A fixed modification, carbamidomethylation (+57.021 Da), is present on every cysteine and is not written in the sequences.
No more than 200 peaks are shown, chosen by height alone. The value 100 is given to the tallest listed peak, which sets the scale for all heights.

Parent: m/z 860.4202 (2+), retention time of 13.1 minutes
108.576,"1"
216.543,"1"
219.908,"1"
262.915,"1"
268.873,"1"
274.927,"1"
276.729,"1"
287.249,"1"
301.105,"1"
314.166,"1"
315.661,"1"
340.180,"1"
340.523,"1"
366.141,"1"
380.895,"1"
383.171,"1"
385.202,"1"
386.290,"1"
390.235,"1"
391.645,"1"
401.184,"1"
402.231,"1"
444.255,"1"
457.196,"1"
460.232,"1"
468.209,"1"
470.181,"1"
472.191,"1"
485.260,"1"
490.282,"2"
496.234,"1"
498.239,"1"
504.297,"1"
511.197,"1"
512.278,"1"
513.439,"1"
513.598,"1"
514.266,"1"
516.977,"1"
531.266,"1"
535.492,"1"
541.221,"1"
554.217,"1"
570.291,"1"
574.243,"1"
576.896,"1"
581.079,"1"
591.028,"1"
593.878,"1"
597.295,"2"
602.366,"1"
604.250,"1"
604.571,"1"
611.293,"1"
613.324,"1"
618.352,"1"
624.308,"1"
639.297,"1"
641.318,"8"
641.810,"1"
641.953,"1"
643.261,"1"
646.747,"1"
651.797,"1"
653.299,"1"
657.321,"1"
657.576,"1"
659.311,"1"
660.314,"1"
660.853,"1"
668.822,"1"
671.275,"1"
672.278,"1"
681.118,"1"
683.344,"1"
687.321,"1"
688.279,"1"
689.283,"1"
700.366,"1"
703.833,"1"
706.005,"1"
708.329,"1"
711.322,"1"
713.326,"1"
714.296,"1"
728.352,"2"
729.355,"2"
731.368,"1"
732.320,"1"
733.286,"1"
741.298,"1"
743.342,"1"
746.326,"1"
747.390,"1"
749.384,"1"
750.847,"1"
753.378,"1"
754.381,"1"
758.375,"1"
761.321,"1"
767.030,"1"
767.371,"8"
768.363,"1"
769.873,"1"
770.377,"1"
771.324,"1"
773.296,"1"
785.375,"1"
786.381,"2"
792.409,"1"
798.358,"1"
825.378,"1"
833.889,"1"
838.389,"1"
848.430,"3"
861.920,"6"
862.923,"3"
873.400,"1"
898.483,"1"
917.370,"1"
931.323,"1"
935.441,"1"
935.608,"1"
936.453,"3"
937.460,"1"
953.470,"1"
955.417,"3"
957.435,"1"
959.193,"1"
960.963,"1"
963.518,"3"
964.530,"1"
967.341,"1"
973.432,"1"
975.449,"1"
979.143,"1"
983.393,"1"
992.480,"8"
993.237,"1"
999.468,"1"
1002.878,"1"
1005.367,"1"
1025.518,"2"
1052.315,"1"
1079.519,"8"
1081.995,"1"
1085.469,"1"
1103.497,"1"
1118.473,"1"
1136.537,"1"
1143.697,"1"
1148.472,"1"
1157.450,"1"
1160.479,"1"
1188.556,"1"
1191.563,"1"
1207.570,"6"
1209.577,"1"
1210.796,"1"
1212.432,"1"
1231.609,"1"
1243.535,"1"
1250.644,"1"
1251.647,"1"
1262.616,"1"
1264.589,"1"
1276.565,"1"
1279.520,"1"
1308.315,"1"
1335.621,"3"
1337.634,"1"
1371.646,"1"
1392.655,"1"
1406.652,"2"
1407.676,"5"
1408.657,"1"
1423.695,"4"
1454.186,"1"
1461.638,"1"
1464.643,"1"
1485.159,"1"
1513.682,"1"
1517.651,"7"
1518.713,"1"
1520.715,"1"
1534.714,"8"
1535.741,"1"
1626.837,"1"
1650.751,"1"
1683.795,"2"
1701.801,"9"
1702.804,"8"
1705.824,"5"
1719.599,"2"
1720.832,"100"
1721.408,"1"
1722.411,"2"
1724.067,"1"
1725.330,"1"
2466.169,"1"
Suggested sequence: ALEAQQSGSTEQTELK
Confidence in the match: very high, 99%
PTMs: none; Calculated monoisotopic mass: 1718.8323 Da; Mass error: -3.7 ppm; Intensity explained: 20%; Cleavages seen: 10 of 15; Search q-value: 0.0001; Protein: ATP phosphoribosyltransferase (PDIGIT_LOCUS14920, A0A9W4XV10); Protein positions: 144-159; Species: Periconia digitata
Fragment matches:
b3 314.166
b4 385.202
y4 490.282
b5-NH3 496.234
a6 613.324
b6 641.318
y12-H2O²⁺ 659.311
y13²⁺ 703.833
b7-NH3 711.322
b7 728.352
b7 iso1 729.355
y6 747.390
b8-H2O 767.371
y14²⁺ 768.363
b8 785.375
y7 848.430
y9-NH3 975.449
y9 992.480
y10 1079.519
b11-NH3 1085.469
y11 1207.570
y12 1335.621
y13 1406.652

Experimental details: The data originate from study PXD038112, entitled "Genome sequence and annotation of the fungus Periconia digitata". Sample: Periconia digitata. Sample conditions: strain: Y3 (CNCM I-4278); material: mycelium. The proteins had been digested by trypsin. Which instrument? timsTOF Pro.